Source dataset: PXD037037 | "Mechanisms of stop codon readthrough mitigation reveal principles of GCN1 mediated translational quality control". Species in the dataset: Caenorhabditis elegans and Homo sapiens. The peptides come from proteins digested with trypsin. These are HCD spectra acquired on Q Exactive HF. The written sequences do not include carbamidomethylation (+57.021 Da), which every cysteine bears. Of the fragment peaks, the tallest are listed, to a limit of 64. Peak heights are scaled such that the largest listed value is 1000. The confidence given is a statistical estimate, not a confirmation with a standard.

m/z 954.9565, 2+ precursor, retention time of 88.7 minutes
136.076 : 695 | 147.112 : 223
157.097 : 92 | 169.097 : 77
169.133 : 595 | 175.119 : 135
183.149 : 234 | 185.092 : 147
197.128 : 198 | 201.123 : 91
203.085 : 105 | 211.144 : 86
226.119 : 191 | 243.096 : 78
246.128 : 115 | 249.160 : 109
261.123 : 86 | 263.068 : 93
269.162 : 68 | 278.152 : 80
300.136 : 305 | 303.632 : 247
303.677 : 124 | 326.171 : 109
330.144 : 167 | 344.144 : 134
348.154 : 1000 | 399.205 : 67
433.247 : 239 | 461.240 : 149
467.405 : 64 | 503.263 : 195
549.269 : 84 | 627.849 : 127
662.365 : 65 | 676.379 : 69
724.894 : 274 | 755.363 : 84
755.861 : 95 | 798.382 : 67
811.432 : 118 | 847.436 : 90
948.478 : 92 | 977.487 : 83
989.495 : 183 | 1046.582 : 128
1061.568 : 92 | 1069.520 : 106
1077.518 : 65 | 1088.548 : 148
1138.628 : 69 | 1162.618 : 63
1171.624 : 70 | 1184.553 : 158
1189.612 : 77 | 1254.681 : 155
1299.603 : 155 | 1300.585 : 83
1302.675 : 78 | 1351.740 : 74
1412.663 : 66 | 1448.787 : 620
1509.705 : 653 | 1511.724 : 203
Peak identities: y1 (147.11), y2-NH3 (261.12), b2 (263.07), y2 (278.15), y5 (549.27), y8 (847.44), y9 (948.48), y10 (1061.57), y11 (1162.62)
Call: M(+15.99)DGEGQLTLTGQLGDVMK, strong
Modified residues: oxidation on M1 | Formula: C78H133N21O30S2 | Theoretical neutral mass: 1907.8969 Da | Precursor error: +0.8 ppm | Intensity explained: 8% | Bonds covered: 8 of 17 | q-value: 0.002 | From protein: Lon protease homolog 2, peroxisomal (LONP2, Q86WA8) | Protein positions: 677-694 | Species: Homo sapiens | Neutral mass: 1907.898 Da
Probably mixed in: SPYIPPHAALCLEVTLK (2+), giving b2 (185.09), b3 (348.15), b4 (461.24), y9 (1046.58), y11 (1254.68), y12 (1351.74), y13 (1448.79)